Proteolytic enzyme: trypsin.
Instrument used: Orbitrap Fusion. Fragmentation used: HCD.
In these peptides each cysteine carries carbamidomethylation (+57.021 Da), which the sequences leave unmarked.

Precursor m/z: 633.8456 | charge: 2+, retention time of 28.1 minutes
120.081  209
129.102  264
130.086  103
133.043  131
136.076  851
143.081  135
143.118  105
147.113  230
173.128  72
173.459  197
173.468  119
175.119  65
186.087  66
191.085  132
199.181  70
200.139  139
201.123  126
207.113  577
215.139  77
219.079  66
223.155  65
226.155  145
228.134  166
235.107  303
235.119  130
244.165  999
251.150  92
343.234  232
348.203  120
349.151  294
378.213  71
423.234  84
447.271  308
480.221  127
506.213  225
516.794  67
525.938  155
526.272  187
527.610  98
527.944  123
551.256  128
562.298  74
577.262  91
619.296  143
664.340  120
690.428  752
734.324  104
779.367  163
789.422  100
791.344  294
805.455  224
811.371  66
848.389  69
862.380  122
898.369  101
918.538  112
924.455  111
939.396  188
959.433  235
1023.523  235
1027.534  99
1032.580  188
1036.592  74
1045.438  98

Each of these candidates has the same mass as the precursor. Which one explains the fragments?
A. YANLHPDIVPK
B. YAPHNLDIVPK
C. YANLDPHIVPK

Chosen: C (YANLDPHIVPK). Matching b and y ions: 12 for A, 9 for B and 14 for C.

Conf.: confident
Peak annotations: 129.10 = y1-H2O+; 130.09 = y1-NH3+; 136.08 = immonium Y; 147.11 = y1+; 186.09 = AN internal; 200.14 = NL-CO internal; 207.11 = a2+; 223.16 = HI-CO internal; 226.16 = y2-H2O+; 228.13 = NL internal; 235.11 = b2+; 235.12 = PH internal; 244.17 = y2+; 251.15 = HI internal; 343.23 = y3+; 348.20 = PHI internal; 349.15 = b3+; 447.27 = PHIV internal; 516.79 = y9++; 577.26 = b5+; 690.43 = y6+; 805.46 = y7+; 811.37 = b7+; 918.54 = y8+; 924.46 = b8+; 1023.52 = b9+; 1032.58 = y9+